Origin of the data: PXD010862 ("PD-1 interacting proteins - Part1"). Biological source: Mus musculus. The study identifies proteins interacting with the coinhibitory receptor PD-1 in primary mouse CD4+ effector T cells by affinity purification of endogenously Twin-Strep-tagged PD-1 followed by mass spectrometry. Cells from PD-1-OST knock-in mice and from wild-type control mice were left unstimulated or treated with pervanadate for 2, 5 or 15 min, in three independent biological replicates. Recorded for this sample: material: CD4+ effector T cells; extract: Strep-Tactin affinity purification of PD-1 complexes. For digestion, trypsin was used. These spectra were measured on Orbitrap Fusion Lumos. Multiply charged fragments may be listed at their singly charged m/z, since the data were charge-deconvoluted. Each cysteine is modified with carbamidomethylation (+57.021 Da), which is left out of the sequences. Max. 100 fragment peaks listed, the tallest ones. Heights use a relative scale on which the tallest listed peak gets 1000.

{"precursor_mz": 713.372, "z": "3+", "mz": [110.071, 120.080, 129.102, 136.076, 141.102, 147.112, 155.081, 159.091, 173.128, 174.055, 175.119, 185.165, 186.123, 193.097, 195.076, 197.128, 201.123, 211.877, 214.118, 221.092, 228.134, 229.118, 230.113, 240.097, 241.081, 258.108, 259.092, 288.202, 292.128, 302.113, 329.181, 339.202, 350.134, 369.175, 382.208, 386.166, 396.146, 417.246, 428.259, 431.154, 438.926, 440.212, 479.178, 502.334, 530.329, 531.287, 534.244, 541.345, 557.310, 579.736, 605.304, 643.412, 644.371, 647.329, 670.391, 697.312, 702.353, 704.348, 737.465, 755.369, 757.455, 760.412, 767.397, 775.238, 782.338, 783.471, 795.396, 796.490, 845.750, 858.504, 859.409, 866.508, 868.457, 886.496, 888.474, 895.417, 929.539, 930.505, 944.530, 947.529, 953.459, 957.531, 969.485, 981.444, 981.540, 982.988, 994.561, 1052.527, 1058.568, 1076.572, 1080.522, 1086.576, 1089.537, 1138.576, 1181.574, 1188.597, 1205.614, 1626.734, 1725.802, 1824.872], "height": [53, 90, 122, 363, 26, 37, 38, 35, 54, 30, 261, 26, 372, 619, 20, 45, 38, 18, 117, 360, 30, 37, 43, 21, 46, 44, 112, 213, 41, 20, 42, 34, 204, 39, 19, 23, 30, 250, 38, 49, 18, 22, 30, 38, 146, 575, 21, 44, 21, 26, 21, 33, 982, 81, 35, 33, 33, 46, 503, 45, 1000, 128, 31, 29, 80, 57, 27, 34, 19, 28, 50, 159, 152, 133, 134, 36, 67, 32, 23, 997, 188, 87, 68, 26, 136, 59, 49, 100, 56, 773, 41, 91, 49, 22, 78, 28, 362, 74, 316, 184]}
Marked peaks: y6 = 757.455; y1 = 175.119; y3 = 417.246; b8 = 953.459; y4 = 530.329; y7 = 886.496; b9 = 1052.527; y9 = 1086.576; imm F = 120.080; y8 = 957.531; b10 = 1181.574; imm H = 110.071; internal NIT = 329.181; imm W = 159.091; y5 = 643.412; a6 = 767.397; b6 = 795.396; b7-NH3²⁺ = 440.212
Best candidate: WFHPNITGVEAENLLLT[+27.9949]R, probability 85%; else anything else, probability 15%
Modified residues: formylation on T17 | Theoretical neutral mass: 2137.0956 Da | Explained intensity: 21% | Bond coverage: 10 of 17 | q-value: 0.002 | Organism: Mus musculus | Residues whose order the peaks leave open: W1-I6, T7-G8, L16-T17